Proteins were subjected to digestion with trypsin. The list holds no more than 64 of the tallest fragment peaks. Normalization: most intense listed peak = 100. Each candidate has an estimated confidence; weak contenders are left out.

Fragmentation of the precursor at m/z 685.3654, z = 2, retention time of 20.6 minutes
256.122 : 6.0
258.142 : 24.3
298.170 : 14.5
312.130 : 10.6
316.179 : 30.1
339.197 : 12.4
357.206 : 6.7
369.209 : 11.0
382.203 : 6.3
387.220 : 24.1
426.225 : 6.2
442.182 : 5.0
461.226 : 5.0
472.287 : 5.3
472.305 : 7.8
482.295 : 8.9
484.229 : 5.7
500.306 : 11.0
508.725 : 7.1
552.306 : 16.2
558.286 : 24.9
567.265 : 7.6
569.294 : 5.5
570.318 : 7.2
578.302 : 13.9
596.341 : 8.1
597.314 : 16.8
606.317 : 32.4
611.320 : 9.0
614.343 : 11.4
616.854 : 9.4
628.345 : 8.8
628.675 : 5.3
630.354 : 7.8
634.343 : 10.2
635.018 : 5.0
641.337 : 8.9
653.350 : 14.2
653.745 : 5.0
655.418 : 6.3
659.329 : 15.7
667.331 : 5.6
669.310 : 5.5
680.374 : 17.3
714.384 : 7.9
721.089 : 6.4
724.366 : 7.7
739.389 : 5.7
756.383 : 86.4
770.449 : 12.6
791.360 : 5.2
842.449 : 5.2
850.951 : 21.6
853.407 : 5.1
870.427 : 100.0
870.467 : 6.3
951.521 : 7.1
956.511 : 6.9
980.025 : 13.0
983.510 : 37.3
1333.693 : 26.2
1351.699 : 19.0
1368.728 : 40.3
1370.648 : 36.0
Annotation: y_5 461.226, y_6 +P 558.286, y_7 +T 659.329, y_8 +P 756.383, y_9 +N 870.427, y_10 +I 983.510, y_12^2 +TA 578.302, b_4 387.220, b_5 +I 500.306, b_6 +N 614.343, y_9-17 853.407, y_12-18^2 569.294, b_3-18 298.170, b_4-18 369.209, b_5-18 482.295, b_6-18 596.341, b_6-17 597.314
First choice: LTTAINPTPAGEGK (90%)
Modifications: none
Formula: C59H100N16O21
Calculated monoisotopic mass: 1368.7249 Da
Mass error: -6.3 ppm
Cleavages seen: 7 of 13